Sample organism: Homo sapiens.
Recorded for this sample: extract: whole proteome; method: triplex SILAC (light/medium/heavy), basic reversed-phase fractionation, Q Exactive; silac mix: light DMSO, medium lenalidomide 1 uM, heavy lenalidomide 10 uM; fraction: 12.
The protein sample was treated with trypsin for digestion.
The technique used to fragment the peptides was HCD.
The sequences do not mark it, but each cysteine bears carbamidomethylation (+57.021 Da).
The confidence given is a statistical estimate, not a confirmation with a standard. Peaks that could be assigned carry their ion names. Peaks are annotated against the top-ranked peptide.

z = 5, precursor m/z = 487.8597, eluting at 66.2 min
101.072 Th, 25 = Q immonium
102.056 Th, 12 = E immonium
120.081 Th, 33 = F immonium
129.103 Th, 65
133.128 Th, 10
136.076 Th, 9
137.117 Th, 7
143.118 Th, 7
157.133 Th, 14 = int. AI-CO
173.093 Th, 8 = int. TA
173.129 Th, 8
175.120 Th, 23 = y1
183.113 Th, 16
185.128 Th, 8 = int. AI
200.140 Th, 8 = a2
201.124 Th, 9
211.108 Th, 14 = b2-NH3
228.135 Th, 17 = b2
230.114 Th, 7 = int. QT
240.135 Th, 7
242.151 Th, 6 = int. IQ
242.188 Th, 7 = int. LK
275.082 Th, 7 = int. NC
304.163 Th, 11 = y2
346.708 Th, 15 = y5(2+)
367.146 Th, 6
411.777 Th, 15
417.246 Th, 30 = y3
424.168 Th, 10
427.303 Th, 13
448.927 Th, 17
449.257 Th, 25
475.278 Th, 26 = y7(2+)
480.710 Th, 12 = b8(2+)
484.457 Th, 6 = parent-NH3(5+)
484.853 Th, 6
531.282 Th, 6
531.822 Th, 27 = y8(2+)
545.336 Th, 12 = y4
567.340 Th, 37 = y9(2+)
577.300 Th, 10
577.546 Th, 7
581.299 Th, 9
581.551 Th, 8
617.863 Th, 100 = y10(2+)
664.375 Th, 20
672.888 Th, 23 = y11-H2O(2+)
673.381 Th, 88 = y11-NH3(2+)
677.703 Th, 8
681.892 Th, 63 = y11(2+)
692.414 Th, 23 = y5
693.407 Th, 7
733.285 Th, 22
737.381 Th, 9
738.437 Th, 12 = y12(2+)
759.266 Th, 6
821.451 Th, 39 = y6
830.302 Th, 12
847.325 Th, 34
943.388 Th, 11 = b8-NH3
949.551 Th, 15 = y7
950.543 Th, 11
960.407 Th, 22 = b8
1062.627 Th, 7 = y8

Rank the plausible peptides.
LNCEKDEAIQTALKEFKLER, probability 0.99

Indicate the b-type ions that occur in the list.
b2 and b8.

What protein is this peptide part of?
RB1-inducible coiled-coil protein 1 (RB1CC1, Q8TDY2), residues 1234 to 1253.

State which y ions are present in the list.
y1, y2, y3, y4, y5, y6, y7, y8, y9, y10, y11 and y12.